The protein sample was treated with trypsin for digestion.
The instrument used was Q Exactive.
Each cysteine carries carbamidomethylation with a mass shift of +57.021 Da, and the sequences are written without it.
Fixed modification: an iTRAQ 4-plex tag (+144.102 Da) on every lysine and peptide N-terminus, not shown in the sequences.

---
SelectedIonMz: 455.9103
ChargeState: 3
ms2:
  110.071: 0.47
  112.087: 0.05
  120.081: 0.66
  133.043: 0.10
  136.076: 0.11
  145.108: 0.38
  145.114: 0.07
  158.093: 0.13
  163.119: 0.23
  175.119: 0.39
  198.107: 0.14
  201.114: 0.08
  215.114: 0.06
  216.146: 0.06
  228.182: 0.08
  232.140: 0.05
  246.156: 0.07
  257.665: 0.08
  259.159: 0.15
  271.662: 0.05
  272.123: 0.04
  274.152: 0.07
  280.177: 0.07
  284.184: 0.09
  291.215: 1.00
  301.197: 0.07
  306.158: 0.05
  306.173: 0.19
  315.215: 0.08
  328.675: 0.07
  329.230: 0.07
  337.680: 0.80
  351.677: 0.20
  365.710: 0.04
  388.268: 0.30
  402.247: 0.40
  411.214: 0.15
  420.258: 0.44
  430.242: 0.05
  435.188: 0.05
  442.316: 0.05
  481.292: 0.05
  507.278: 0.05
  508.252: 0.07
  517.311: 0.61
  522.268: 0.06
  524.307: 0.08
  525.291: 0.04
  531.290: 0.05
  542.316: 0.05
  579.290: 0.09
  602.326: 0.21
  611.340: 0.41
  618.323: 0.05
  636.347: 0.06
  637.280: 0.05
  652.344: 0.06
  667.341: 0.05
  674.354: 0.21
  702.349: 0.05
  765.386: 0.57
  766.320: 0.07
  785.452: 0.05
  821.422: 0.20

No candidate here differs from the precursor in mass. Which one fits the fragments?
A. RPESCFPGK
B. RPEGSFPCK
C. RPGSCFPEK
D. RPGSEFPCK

C, sequence RPGSCFPEK.

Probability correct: 98%
Labelled peaks:
immonium R-NH3: 112.09
immonium F: 120.08
immonium C(cam): 133.04
whole tag: 145.11
y3^2: 259.16
b4^2: 271.66
y1: 291.22
b5^2: 351.68
y2-H2O: 402.25
y2: 420.26
y3: 517.31
b4-H2O: 524.31
b4-NH3: 525.29
b4: 542.32
a5: 674.35
b5: 702.35